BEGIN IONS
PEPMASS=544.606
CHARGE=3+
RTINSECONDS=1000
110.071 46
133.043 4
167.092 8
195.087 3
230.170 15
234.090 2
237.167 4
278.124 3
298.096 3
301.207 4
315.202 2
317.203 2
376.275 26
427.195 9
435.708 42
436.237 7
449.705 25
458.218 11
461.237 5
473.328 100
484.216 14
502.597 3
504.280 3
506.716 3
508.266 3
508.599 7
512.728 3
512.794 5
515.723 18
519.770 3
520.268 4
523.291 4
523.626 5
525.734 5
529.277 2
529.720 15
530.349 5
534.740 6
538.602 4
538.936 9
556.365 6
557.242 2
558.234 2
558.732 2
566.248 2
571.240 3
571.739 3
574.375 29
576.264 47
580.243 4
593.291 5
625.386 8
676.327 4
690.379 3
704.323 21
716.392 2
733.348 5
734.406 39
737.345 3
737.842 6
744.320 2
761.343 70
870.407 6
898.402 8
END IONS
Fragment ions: 110.071: imm. H | 133.043: imm. C(cam) | 167.092: internal-GH-CO | 195.087: internal-GH | 230.170: whole tag | 237.167: y2^2+ | 298.096: internal-HC[+57.0215] | 301.207: b1 | 376.275: y1 | 436.237: y5^2+ | 449.705: b6^2+ | 461.237: b2 | 473.328: y2 | 519.770: y7-H2O^2+ | 520.268: y7-NH3^2+ | 529.720: b7^2+ | 538.602: prec-H2O^3+ | 556.365: y3-H2O | 571.240: b8-H2O^2+ | 571.739: b8-H2O^2+ isotope | 574.375: y3 | 576.264: b3 | 580.243: b8^2+ | 676.327: a4 | 704.323: b4 | 716.392: y4-H2O | 733.348: a5 | 734.406: y4 | 744.320: b5-NH3 | 761.343: b5 | 870.407: a6 | 898.402: b6
Likeliest peptide: [+229.1629]-AC[+57.0215]DQGHC[+57.0215]TPK[+229.1629]
Posterior probability: 99%
Modified residues: a TMT 6/10/11-plex tag on the N-terminus, carbamidomethylation on C2, carbamidomethylation on C7 and a TMT 6/10/11-plex tag on K10
Chemical formula: C61[13C]8H112N18[15N]2O21S2
Calculated monoisotopic mass: 1630.7961 Da
Backbone bonds with an ion: 9 of 9
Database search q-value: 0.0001
Organism: Felis catus
Measured neutral mass: 1630.796 Da

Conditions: Source species: Felis catus. Conditions of this sample: material: kidney medulla. The protease used was trypsin. These spectra were measured on Orbitrap Fusion Lumos.